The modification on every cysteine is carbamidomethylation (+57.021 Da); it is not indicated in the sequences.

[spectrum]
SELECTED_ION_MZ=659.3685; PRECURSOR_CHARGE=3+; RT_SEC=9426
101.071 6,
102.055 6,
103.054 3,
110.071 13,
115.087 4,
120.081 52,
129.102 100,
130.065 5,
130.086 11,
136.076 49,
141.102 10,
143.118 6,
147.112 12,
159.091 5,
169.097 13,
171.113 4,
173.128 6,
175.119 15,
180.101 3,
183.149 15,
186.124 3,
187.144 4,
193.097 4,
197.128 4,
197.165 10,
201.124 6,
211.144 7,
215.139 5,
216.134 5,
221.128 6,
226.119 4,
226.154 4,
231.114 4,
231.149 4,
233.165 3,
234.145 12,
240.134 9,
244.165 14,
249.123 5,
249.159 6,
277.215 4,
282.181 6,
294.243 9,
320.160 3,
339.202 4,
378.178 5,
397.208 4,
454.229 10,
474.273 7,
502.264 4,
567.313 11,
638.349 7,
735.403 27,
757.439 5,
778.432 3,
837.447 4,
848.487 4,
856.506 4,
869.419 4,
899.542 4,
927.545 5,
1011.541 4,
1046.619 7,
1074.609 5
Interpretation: KIFTFAEKYLPALGYSK (99%)
Modifications: none
Molecular formula: C97H146N20O24
Error: +0.9 ppm
Bond coverage: 10 of 16
Species: Homo sapiens
Precursor neutral mass: 1975.084 Da
Ion assignments: y1 at 147.112 | y2 at 234.145 | y3 at 397.208 | y4 at 454.229 | y5 at 567.313 | y6 at 638.349 | y7 at 735.403 | y8 at 848.487 | y9 at 1011.541 | b7 at 837.447 | y1-18 at 129.102 | y1-17 at 130.086 | y2-18 at 216.134 | b3-18^2 at 186.124 | b8-18^2 at 474.273 | int. LPA at 282.181 | int. TFA at 320.160 | int. PALG at 339.202 | int. PALGY at 502.264 | imm(E) at 102.055 | imm(F) at 120.081 | imm(Y) at 136.076

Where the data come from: Biological source: Homo sapiens. Experimental condition: strain: HUVEC (primary human umbilical vein endothelial cells); material: endothelial cells; extract: cytoplasmic protein fraction; treatment: untreated control; method: Q Exactive, data-dependent acquisition, label-free. Proteins were proteolysed with trypsin. The data were collected using HCD fragmentation.